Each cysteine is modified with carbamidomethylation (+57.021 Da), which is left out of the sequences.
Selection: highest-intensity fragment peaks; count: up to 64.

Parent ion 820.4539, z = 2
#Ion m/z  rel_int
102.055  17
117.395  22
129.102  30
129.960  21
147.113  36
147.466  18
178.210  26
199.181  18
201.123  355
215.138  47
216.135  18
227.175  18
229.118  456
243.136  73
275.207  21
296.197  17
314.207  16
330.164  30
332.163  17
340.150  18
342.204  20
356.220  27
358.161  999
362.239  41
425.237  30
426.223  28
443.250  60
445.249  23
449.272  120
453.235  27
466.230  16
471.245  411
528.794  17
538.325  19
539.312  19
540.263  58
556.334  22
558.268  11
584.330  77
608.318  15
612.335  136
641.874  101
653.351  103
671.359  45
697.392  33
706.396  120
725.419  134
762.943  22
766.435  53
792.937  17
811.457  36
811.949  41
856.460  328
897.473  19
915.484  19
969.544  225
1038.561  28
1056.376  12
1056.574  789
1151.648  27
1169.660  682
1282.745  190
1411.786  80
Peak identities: 358.161 b3, 1056.574 y9, 1169.660 y10, 229.118 b2, 471.245 b4, 201.123 a2, 856.460 y7, 969.544 y8, 1282.745 y11, 612.335 y5, 725.419 y6, 706.396 y12 2+, 449.272 y4, 653.351 b6-H2O, 641.874 y11 2+, 1411.786 y12, 584.330 b5, 243.136 internal LE, 443.250 a4, 766.435 b7-H2O, 215.138 internal LE-CO, 671.359 b6, 362.239 y3, 147.113 y1, 697.392 y12-H2O 2+, 129.102 y1-H2O, 330.164 a3, 1038.561 y9-H2O, 453.235 b4-H2O, 1151.648 y10-H2O, 356.220 internal LEI, 445.249 internal LSIM, 556.334 a5, 762.943 y13 2+, 275.207 y2, 897.473 b8-H2O, 915.484 b8, 227.175 internal IL, 199.181 internal IL-CO, 340.150 b3-H2O, 216.135 internal SK, 528.794 y9 2+, 332.163 internal SIM, 102.055 immonium E, 296.197 internal ILS-H2O, 314.207 internal ILS, 466.230 internal YSSK
Peptide: DLEILSIMLYSSKK
Estimated confidence: very strong
Also possible: nothing close
Molecular formula: C74H126N16O23S; Calculated mass: 1638.8902 Da; Precursor mass error: +1.8 ppm; Cleavages seen: 13 of 13; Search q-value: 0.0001; Residues the ladder does not order: none

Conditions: Sample details: run type: standard; material: synthetic tryptic peptide pool. The spectra come from Orbitrap Fusion ETD, and fragmentation was by HCD. Origin: chemical peptide synthesis.